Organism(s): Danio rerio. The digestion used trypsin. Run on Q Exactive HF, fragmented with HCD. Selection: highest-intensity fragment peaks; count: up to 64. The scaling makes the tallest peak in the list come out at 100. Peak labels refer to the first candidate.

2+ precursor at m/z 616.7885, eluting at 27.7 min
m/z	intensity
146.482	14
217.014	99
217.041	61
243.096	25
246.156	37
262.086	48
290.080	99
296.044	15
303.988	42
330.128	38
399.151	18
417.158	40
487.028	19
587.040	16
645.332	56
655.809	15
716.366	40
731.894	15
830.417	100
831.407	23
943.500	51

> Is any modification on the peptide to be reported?
Reportable modification: yes; carbamidomethylation on C1.

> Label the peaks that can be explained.
y2+	246.156
y6+	645.332
y7+	716.366
y8+	830.417
y9+	943.500
b2+	290.080
a2+	262.086

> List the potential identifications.
C[Carbamidomethyl]EINAGVQDAR
Confidence: 99%
Next best: nothing close

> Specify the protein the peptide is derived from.
ADP-ribosylation factor-like protein 9 (arl9, Q0P495), residues 221 to 231.

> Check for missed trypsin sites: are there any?
There are none.

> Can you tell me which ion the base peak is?
The peak at m/z 830.417 is assigned to y8+, which represents the last 8 residues (NAGVQDAR), charge 1+.

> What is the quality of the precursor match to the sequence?
Against the calculated m/z of 616.7880, the error is +0.7 ppm.